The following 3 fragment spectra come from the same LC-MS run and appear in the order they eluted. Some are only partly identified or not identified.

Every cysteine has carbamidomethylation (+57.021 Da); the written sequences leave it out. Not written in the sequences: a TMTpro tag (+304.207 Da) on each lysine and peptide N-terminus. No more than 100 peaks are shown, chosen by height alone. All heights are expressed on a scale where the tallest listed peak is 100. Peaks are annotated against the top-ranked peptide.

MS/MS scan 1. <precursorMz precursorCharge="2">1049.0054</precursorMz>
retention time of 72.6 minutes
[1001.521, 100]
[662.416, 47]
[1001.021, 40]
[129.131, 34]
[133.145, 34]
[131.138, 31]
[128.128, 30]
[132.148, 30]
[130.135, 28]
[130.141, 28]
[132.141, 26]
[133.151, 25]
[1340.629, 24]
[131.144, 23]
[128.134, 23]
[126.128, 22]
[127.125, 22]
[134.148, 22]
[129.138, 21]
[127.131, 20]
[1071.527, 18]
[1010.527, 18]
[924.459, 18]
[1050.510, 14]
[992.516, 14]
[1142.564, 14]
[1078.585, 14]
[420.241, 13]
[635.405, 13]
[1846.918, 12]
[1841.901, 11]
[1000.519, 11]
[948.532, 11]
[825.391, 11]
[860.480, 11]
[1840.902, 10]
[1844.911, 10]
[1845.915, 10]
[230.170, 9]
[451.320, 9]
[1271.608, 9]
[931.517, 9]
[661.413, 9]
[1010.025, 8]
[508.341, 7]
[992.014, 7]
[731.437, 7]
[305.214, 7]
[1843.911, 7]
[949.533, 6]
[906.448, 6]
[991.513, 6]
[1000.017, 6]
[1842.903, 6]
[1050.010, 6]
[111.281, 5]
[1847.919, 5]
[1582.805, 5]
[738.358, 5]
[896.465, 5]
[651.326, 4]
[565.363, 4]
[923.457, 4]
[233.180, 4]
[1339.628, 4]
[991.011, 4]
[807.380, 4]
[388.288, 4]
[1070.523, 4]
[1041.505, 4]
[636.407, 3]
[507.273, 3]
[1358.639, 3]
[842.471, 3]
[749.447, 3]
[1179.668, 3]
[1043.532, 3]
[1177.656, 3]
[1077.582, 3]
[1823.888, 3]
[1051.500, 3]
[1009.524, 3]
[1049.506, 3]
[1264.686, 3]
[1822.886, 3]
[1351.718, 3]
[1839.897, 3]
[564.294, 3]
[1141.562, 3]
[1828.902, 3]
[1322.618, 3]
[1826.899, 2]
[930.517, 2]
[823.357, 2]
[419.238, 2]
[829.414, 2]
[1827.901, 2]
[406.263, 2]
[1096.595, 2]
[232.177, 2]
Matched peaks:
451.32	y1+ +K
635.41	y3+ +PS
948.53	y6+ +PSE
406.26	b1+ +T
930.52	y6-H2O+
931.52	y6-NH3+
1051.50	b7-H3PO4+
1000.02	parent-H3PO4++
305.21	intact tag
126.13	tag reporter
127.13	tag reporter
127.13	tag reporter
128.13	tag reporter
128.13	tag reporter
129.13	tag reporter
129.14	tag reporter
130.14	tag reporter
130.14	tag reporter
131.14	tag reporter
131.14	tag reporter
132.14	tag reporter
132.15	tag reporter
133.15	tag reporter
133.15	tag reporter
134.15	tag reporter
636.41	y3+ 13C
949.53	y6+ 13C
1000.52	parent-H3PO4++ 13C
Proposed peptide: TSS[+79.9663]SSEWPSEPSK - 35%; TSSS[+79.9663]SEWPSEPSK - 20%; TS[+79.9663]SSSEWPSEPSK - 20%; TSSSS[+79.9663]EWPSEPSK - 15%
The site of the modification is ambiguous.

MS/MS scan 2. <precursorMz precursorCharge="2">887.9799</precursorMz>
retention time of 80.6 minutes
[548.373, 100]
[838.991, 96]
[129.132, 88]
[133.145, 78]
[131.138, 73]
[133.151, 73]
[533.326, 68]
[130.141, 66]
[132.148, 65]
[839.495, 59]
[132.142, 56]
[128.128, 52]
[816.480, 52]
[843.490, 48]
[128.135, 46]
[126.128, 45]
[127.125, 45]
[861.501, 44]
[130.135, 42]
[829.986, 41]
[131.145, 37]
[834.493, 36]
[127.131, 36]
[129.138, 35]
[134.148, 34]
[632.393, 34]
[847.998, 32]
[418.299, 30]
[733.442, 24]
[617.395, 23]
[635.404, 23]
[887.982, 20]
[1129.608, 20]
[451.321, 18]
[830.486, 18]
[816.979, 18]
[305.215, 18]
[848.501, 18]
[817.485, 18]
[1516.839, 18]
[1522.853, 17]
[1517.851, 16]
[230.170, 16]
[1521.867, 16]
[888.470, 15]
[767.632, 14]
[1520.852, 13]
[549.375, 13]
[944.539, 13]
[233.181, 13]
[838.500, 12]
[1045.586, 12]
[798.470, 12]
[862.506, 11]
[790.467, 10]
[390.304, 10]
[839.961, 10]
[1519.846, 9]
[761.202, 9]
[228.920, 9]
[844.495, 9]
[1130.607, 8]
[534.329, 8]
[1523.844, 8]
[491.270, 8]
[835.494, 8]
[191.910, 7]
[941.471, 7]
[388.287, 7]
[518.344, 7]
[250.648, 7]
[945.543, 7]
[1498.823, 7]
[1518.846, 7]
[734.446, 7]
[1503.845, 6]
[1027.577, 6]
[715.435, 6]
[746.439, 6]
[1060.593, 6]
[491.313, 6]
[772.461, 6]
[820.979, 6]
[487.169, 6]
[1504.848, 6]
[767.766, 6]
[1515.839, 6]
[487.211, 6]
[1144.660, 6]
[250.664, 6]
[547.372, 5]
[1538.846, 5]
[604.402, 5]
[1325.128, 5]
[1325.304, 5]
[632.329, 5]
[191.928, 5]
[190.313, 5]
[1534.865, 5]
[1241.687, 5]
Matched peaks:
451.32	y1+ +K
548.37	y2+ +P
941.47	y5+ +PES[+79.9663]
418.30	b1+ +L
533.33	b2+ +D
632.39	b3+ +V
733.44	b4+ +T
834.49	b5+ +T
1060.59	b7+ +PE
617.40	y3-H3PO4+
746.44	y4-H3PO4+
843.49	y5-H3PO4+
944.54	y6-H3PO4+
1045.59	y7-H3PO4+
1144.66	y8-H3PO4+
715.44	b4-H2O+
816.48	b5-H2O+
1129.61	b8-H3PO4+
390.30	a1+
604.40	a3+
838.99	parent-H3PO4++
887.98	parent++
305.22	intact tag
126.13	tag reporter
127.13	tag reporter
127.13	tag reporter
128.13	tag reporter
128.14	tag reporter
129.13	tag reporter
129.14	tag reporter
130.14	tag reporter
130.14	tag reporter
131.14	tag reporter
131.15	tag reporter
132.14	tag reporter
132.15	tag reporter
133.15	tag reporter
133.15	tag reporter
134.15	tag reporter
534.33	b2+ 13C
549.38	y2+ 13C
734.45	b4+ 13C
817.49	b5-H2O+ 13C
835.49	b5+ 13C
839.50	parent-H3PO4++ 13C
844.50	y5-H3PO4+ 13C
945.54	y6-H3PO4+ 13C
1130.61	b8-H3PO4+ 13C
Proposed peptide: LDVTTPES[+79.9663]PK - 98%

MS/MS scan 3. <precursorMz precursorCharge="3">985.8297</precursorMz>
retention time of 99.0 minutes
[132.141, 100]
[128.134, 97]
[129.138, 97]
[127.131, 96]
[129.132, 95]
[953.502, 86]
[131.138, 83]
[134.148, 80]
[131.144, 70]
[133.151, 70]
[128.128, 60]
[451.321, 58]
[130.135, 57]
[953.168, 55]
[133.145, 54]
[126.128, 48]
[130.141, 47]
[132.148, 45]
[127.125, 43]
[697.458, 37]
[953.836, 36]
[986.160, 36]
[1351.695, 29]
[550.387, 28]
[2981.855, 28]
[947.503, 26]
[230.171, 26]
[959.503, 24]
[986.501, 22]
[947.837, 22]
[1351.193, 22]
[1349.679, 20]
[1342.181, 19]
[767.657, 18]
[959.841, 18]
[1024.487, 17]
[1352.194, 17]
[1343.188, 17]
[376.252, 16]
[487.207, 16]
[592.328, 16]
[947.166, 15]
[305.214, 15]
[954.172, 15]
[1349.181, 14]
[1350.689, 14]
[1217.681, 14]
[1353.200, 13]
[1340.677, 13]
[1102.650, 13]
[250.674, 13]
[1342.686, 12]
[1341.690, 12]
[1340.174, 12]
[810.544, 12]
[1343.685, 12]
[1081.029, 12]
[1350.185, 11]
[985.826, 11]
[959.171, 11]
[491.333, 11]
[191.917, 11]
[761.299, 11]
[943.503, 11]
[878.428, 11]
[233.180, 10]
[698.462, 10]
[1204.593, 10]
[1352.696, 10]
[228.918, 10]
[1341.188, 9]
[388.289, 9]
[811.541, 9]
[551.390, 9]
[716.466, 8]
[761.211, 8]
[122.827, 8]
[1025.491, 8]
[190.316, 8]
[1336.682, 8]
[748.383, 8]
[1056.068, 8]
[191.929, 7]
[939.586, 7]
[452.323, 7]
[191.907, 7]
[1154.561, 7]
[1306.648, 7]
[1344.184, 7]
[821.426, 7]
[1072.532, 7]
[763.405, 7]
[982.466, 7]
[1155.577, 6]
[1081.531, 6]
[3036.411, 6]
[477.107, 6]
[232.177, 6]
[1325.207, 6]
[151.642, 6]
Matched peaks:
451.32	y1+ +K
550.39	y2+ +V
697.46	y3+ +F
810.54	y4+ +I
939.59	y5+ +E
1102.65	y6+ +Y
1217.68	y7+ +D
376.25	b1+ +A
592.33	b3+ +SE
748.38	b5-H3PO4+
763.41	b9-H3PO4++
878.43	b11-H3PO4++
1024.49	b13-H3PO4++
1081.03	b14-H3PO4++
1154.56	b15-H3PO4++
953.17	parent-H3PO4+++
985.83	parent+++
305.21	intact tag
126.13	tag reporter
127.13	tag reporter
127.13	tag reporter
128.13	tag reporter
128.13	tag reporter
129.13	tag reporter
129.14	tag reporter
130.14	tag reporter
130.14	tag reporter
131.14	tag reporter
131.14	tag reporter
132.14	tag reporter
132.15	tag reporter
133.15	tag reporter
133.15	tag reporter
134.15	tag reporter
452.32	y1+ 13C
551.39	y2+ 13C
698.46	y3+ 13C
811.54	y4+ 13C
953.50	parent-H3PO4+++ 13C
953.84	parent-H3PO4+++ 13C2
954.17	parent-H3PO4+++ 13C3
986.16	parent+++ 13C
986.50	parent+++ 13C2
1081.53	b14-H3PO4++ 13C
Proposed peptide: ASESS[+79.9663]SEEKDDYEIFVK - 65%; ASESSS[+79.9663]EEKDDYEIFVK - 30%
The site of the modification is ambiguous.

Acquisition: Taxon: Mus musculus. Sample details: material: whole brain; time: postnatal day 21; extract: phosphopeptide immunoaffinity enrichment. Digestion enzyme: trypsin. The instrument was Orbitrap Fusion, and the fragmentation method was HCD.